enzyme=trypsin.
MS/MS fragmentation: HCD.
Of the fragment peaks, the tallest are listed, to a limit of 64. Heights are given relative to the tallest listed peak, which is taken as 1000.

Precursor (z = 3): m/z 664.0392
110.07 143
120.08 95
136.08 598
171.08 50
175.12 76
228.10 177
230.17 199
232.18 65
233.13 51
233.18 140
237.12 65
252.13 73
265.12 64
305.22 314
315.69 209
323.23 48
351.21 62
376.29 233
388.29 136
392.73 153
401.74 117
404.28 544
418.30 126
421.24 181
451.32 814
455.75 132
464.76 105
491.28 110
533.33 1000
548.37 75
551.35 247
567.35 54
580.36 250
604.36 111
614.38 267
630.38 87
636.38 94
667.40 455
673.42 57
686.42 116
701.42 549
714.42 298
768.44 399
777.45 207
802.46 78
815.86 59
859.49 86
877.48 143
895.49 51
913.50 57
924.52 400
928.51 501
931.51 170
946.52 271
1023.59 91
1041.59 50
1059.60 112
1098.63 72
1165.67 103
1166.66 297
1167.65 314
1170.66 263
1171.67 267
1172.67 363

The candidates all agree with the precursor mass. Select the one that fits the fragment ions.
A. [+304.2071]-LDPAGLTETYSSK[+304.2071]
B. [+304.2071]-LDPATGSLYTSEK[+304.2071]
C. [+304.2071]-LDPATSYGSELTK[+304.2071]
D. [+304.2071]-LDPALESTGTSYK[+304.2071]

Choose B, [+304.2071]-LDPATGSLYTSEK[+304.2071]. Ion matches (b and y): 5 for A, 13 for B, 6 for C and 10 for D.

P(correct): 99%
Matched peaks:
ion	m/z
y1 +K[+304.2071]	451.32
y2 +E	580.36
y3 +S	667.40
y4 +T	768.44
y5 +Y	931.51
b1 +[+304.2071]-L	418.30
b2 +D	533.33
b3 +P	630.38
b4 +A	701.42
b5 +T	802.46
b6 +G	859.49
b7 +S	946.52
b8 +L	1059.60
y5-18	913.50
b7-18	928.51
b8-18	1041.59
a4	673.42
int YT-28	237.12
int YT	265.12
Y immonium	136.08
cleaved tag	305.22